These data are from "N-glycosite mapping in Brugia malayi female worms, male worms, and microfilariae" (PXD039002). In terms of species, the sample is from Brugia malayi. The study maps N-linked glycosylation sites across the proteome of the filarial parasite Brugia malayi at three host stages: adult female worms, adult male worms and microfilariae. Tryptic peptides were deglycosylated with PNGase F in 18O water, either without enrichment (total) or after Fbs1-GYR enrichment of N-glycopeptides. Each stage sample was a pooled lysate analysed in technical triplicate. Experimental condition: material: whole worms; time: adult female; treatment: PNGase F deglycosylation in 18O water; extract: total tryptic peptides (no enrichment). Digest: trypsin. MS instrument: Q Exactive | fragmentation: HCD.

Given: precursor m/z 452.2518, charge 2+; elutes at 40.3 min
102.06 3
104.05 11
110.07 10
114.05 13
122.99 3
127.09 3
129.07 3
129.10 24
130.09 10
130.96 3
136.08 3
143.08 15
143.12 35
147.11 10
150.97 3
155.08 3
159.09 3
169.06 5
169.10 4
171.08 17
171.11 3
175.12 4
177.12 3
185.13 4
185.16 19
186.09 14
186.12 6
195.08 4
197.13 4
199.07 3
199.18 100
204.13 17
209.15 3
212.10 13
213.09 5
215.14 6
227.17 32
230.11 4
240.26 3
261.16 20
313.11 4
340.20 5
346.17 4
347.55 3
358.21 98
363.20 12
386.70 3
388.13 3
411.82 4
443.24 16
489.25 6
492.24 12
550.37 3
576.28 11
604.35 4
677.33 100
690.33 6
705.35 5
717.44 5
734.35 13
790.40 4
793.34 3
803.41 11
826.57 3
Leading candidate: IITSMPGGK
ID confidence: very strong, 99%
Monoisotopic mass: 902.4895 Da
Precursor mass error: -0.5 ppm
Share of listed intensity explained: 64%
Cleavages seen: 7 of 8
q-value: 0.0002
From protein: non-specific serine/threonine protein kinase (bma-unc-22, A0A0K0JSP5)
Residues: 1038-1046
Peak identities:
102.06 3 ?
104.05 11 imm(M)
110.07 10 ?
114.05 13 ?
122.99 3 ?
127.09 3 int(PG-CO)
129.07 3 ?
129.10 24 y1-H2O
130.09 10 y1-NH3
130.96 3 ?
136.08 3 ?
143.08 15 ?
143.12 35 ?
147.11 10 y1
150.97 3 ?
155.08 3 int(PG)
159.09 3 ?
169.06 5 ?
169.10 4 ?
171.08 17 ?
171.11 3 ?
175.12 4 ?
177.12 3 ?
185.13 4 ?
185.16 19 ?
186.09 14 ?
186.12 6 y2-H2O
195.08 4 ?
197.13 4 int(IT-H2O)
199.07 3 ?
199.18 100 a2
204.13 17 y2
209.15 3 ?
212.10 13 int(PGG)
213.09 5 ?
215.14 6 int(IT)
227.17 32 b2
230.11 4 ?
240.26 3 ?
261.16 20 y3
313.11 4 ?
340.20 5 y4-H2O
346.17 4 ?
347.55 3 ?
358.21 98 y4
363.20 12 ?
386.70 3 y8-H2O++
388.13 3 ?
411.82 4 ?
443.24 16 p-H2O++
489.25 6 y5
492.24 12 ?
550.37 3 ?
576.28 11 y6
604.35 4 ?
677.33 100 y7
690.33 6 ?
705.35 5 ?
717.44 5 ?
734.35 13 ?
790.40 4 ?
793.34 3 ?
803.41 11 ?
826.57 3 ?